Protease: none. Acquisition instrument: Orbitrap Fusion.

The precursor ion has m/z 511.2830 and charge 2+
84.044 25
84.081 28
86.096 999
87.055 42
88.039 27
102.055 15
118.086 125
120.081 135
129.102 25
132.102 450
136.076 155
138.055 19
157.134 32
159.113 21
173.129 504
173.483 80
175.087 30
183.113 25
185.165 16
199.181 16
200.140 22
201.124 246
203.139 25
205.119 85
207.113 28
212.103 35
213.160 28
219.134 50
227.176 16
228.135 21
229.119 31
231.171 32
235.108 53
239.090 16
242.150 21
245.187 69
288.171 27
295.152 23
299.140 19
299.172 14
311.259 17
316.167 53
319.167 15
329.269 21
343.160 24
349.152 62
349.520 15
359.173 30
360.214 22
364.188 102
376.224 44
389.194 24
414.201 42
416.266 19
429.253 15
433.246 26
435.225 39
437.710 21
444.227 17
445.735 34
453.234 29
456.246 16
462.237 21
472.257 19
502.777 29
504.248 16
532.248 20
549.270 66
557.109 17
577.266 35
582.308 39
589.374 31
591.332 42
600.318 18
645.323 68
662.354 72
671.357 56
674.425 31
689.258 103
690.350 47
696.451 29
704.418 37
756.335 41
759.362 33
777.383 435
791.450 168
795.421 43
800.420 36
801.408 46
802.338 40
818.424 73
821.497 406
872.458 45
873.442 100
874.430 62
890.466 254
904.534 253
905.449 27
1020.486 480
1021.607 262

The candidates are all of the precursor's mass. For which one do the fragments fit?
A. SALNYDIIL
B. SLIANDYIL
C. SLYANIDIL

Choice C, SLYANIDIL. Matched b and y fragment ions: 5 for A, 5 for B and 10 for C.

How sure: confident, 99%
Matched peaks: 86.096 imm. L/I, 173.129 a2, 132.102 y1, 777.383 b7, 890.466 b8, 201.124 b2, 136.076 imm. Y, 364.188 b3, 873.442 b8-NH3, 662.354 b6, 245.187 y2, 645.323 b6-NH3, 549.270 b5, 349.152 internal-YAN, 235.108 internal-YA, 872.458 b8-H2O, 414.201 internal-ANID, 87.055 imm. N, 435.225 b4, 759.362 b7-H2O, 229.119 internal-ID, 207.113 internal-YA-CO, 88.039 imm. D, 183.113 b2-H2O, 343.160 internal-NID, 200.140 internal-NI-CO, 360.214 y3, 228.135 internal-NI, 462.237 internal-LYAN, 532.248 b5-NH3, 456.246 internal-NIDI, 227.176 y2-H2O, 299.172 internal-ANI
Probably co-isolated: QLPNFAFSV (2+), giving 118.086 y1, 205.119 y2, 242.150 b2, 600.318 b5, 671.357 b6, 818.424 b7, 905.449 b8